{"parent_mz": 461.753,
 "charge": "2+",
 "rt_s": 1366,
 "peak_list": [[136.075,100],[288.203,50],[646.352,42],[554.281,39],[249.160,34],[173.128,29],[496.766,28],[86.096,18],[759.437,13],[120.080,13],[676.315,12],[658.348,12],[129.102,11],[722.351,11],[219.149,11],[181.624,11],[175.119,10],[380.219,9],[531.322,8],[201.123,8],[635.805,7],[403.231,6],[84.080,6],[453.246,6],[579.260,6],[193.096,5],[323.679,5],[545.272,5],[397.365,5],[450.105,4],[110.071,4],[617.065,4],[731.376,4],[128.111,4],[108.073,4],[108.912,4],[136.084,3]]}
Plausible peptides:
- YLDKDLR (possible, 50%)
- YLDKDIR (possible, 50%)
Leucine and isoleucine cannot be told apart here.
Peak labels (best match): 175.12 = y1; 288.20 = y2; 403.23 = y3; 531.32 = y4; 646.35 = y5; 323.68 = y5^2; 759.44 = y6; 380.22 = y6^2; 249.16 = a2; 453.25 = precursor-NH3^2; 84.08 = K-NH3 immonium; 86.10 = L/I immonium; 136.08 = Y immonium

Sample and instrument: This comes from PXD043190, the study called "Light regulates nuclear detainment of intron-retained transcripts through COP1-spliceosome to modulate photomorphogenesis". Sample origin: Arabidopsis thaliana. Conditions of this sample: genotype: DCS2 overexpression (YFP tag); treatment: immunoprecipitation bait DCS2 (YFP tag). Digestion enzyme: trypsin. Fragmentation by HCD; spectra measured on Orbitrap Fusion.